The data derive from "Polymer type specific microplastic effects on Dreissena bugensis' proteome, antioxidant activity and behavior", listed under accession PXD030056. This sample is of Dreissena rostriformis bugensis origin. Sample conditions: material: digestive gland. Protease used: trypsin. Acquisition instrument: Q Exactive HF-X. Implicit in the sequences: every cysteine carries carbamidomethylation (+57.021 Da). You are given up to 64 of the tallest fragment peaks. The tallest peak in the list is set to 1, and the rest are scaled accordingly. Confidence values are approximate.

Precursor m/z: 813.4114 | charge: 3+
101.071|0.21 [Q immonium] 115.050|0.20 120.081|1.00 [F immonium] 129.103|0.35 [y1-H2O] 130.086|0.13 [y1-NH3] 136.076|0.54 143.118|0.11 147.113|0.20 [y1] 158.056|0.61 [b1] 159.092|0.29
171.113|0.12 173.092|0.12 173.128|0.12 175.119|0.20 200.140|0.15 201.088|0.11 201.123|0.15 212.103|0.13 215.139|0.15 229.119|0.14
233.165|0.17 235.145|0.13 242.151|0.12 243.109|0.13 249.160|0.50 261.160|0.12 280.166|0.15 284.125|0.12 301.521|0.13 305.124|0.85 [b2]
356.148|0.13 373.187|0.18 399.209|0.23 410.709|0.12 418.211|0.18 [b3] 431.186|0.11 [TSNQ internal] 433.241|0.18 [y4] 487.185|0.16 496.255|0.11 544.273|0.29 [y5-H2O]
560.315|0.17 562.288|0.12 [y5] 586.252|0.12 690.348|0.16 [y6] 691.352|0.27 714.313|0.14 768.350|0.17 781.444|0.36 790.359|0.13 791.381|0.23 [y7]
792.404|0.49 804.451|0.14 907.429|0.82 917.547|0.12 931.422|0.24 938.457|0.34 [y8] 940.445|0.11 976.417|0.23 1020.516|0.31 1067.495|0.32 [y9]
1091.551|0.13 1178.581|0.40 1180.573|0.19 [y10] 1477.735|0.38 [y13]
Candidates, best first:
* [Carbamyl]-NFITSNQLPTVIEFTQESAQK 0.90
Calculated mass: 2437.2125 Da; Precursor error: -0.1 ppm; Intensity explained: 38%; Backbone bonds with an ion: 12 of 20; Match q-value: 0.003; Precursor neutral mass: 2437.212 Da; Residues the ladder does not order: T4-L8, P9-V11, S18-Q20